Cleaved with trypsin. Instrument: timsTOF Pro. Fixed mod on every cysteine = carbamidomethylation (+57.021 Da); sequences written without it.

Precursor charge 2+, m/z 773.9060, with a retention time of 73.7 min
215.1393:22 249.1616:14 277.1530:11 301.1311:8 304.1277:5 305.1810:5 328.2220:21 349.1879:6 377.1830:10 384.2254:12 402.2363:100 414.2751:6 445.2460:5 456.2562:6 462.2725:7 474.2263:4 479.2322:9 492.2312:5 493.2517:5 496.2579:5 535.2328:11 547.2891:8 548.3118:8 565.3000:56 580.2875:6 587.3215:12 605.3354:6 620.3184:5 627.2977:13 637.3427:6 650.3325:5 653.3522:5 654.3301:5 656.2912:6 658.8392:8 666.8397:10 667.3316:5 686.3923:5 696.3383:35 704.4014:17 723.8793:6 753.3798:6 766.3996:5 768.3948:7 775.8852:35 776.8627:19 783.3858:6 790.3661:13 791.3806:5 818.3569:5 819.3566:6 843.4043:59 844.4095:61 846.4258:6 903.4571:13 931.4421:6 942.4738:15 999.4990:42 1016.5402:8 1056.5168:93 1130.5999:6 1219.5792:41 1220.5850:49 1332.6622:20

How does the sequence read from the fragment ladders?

Neutral mass 1545.797 Da (precursor m/z 773.9060, 2+).

Stepping through the y ions from the C-terminus, beginning from water plus a proton (19.018):
y 305.1810: +286.1632 = a gap, not read here
y 402.2363: +97.0553 = P
y 565.3000: +163.0637 = Y
y 696.3383: +131.0383 = M
y 843.4043: +147.0660 = F
y 942.4738: +99.0695 = V
y 999.4990: +57.0252 = G
y 1056.5168: +57.0178 = G
y 1219.5792: +163.0624 = Y
y 1332.6622: +113.0830 = L/I
The whole peptide (MH+) lies 214.14 above the last y ion, matching a gap (could be L/I + T, in either order)

In the b series, reading runs from the N-terminus and begins at a proton (1.007):
b2 215.1393: +214.1320 = a gap (could be L/I + T, in either order)
b3 328.2220: +113.0827 = L/I
b5 548.3118: +220.0898 = a gap (could be G + Y, in either order)
b6 605.3354: +57.0236 = G
b7 704.4014: +99.0660 = V

Combined: [214.1320 Da]LYGGVFMYP[286.1632 Da]. These steps give only the mass of each gap. L is written for L/I.

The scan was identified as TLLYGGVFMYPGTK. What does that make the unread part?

The gap of 214.1320 is TL, calculated 214.132.
The gap of 286.1632 is GTK, calculated 286.164.
Its calculated mass is 1545.790 Da, and the precursor gives 1545.797.

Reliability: 99%
Peak labels:
  215.1393 b2
  249.1616 internal LY-CO
  277.1530 internal LY
  305.1810 y3
  328.2220 b3
  377.1830 internal YGGV
  384.2254 y4-H2O
  402.2363 y4
  547.2891 y5-H2O
  548.3118 b5
  565.3000 y5
  587.3215 b6-H2O
  605.3354 b6
  666.8397 y12 2+
  686.3923 b7-H2O
  696.3383 y6
  704.4014 b7
  843.4043 y7
  844.4095 y7 isotope
  942.4738 y8
  999.4990 y9
  1056.5168 y10
  1219.5792 y11
  1220.5850 y11 isotope
  1332.6622 y12